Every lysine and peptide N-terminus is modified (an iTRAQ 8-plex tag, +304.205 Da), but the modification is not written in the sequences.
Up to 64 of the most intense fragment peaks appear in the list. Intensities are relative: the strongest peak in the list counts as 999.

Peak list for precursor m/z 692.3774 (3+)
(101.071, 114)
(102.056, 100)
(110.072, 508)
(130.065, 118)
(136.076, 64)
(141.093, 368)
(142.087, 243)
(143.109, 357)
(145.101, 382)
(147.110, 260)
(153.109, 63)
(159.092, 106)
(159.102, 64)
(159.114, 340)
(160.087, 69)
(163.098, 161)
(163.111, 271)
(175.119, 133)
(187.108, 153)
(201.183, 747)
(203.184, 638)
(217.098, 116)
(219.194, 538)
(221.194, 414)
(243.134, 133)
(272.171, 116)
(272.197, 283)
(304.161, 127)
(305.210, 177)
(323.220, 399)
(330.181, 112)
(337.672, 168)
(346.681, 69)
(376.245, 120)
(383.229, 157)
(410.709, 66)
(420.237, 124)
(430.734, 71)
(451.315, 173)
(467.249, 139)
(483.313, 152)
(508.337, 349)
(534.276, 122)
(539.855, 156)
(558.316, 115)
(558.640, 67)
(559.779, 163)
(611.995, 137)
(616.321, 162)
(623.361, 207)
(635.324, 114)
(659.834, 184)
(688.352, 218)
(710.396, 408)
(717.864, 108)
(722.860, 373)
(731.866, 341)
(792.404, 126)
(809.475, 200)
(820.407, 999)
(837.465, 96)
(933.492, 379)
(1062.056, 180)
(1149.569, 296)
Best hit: DNTGQIFSVVSN[+0.9840]GK - firm
Mods: deamidation on N12
Chemical formula: C76[13C]14H147N23[15N]2O30
Theoretical neutral mass: 2074.1156 Da
Explained intensity: 25%
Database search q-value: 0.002
Observed mass: 2074.110 Da
Order taken from the database: G4-Q5, F7-V9
Ion assignments:
101.071: Q immonium
305.210: cleaved tag
420.237: b1
451.315: y1
508.337: y2
534.276: b2
623.361: y3
635.324: b3
710.396: y4
809.475: y5
820.407: b5
933.492: b6
1149.569: b8-H2O

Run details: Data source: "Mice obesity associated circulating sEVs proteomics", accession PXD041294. Recorded for this sample: organism: Mus musculus; strain: C57BL/6; material: circulating small extracellular vesicles from blood; extract: ultracentrifugation-purified small extracellular vesicles, tryptic peptides; diet: control diet and high fat diet samples mixed (iTRAQ). Digestion enzyme: trypsin. Tandem mass spectra were obtained on Q Exactive.